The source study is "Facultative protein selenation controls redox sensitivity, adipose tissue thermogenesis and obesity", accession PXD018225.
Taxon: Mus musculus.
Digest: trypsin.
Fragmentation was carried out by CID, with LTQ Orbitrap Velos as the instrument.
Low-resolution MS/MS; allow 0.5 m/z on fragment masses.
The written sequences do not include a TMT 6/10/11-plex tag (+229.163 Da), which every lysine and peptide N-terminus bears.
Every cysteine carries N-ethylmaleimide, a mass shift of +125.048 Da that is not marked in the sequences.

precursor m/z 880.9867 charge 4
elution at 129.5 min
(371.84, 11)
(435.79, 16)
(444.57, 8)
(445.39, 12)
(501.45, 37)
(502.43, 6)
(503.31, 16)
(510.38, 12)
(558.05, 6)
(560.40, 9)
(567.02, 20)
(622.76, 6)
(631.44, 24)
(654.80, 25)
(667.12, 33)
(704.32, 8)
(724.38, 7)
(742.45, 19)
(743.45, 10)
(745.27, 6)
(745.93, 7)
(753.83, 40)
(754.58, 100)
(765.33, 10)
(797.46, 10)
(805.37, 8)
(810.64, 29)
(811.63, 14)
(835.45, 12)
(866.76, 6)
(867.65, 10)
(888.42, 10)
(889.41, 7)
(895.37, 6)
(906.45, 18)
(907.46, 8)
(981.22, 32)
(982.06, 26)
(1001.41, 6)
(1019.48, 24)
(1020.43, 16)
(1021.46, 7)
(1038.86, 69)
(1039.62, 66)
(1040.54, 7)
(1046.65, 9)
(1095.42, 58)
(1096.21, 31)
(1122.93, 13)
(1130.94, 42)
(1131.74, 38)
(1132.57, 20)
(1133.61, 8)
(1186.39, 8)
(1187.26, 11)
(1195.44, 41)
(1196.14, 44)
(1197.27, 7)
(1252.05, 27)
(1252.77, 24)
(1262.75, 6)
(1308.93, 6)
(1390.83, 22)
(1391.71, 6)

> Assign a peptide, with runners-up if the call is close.
DGSASGTTLLEALDCILPPTRPTDKPLR
Chance of being right: 99%

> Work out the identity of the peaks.
y4++: 371.84
b9++: 510.38
b4+: 560.40
b10++: 567.02
b11++: 631.44
b12++: 667.12
b6+: 704.32
y4+: 742.45
y4+ iso1: 743.45
y11++: 753.83
y18+++: 797.46
b7+: 805.37
y12++: 810.64
b8-H2O+: 888.42
b8-H2O+ iso1: 889.41
b8+: 906.45
b8+ iso1: 907.46
y14++: 981.22
b9-H2O+: 1001.41
b9+: 1019.48
b9+ iso1: 1020.43
y15++: 1038.86
y16++: 1095.42
y17++: 1130.94
y18++: 1195.44
y19++: 1252.05